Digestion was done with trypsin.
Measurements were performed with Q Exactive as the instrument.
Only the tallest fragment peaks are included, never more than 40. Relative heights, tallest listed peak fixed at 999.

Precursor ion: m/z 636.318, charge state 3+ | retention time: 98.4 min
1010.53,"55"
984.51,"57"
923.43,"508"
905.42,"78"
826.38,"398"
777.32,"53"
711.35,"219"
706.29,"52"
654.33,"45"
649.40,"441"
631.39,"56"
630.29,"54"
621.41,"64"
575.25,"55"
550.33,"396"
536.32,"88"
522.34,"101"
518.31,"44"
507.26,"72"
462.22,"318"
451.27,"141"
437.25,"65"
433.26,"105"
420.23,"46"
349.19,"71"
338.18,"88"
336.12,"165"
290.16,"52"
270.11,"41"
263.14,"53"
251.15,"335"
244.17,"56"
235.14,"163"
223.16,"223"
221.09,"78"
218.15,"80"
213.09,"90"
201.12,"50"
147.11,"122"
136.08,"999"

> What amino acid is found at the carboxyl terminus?
K, that is, lysine.

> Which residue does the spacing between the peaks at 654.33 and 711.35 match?
Gap 57.02: glycine (G), residue mass 57.02.

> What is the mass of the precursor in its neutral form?
The calculation (m/z − 1.00728) × 3 returns 1905.932 Da.

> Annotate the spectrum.
147.11 [y1 +K], 218.15 [y2 +A], 349.19 [y3 +M], 420.23 [y4 +A], 507.26 [y5 +S], 654.33 [y6 +F], 711.35 [y7 +G], 826.38 [y8 +N[Deamidated]], 923.43 [y9 +P], 462.22 [y9++], 251.15 [b2 +HI], 338.18 [b3 +S], 451.27 [b4 +L], 550.33 [b5 +V], 649.40 [b6 +V], 984.51 [b9 +YGD], 201.12 [y2-NH3], 905.42 [y9-H2O], 433.26 [b4-H2O], 631.39 [b6-H2O], 223.16 [a2], 522.34 [a5], 621.41 [a6], 213.09 [internal DP], 221.09 [internal YG], 235.14 [internal VY-CO], 263.14 [internal VY], 270.11 [internal GDP], 336.12 [internal YGD], 575.25 [internal PN[Deamidated]GFSA], 136.08 [imm Y]

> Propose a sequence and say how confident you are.
HISLVVYGDPN[Deamidated]GFSAMAK [very strong, 99%]

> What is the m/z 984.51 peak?
Ion b9 is the peak at m/z 984.51: the first 9 residues (HISLVVYGD), charge 1+.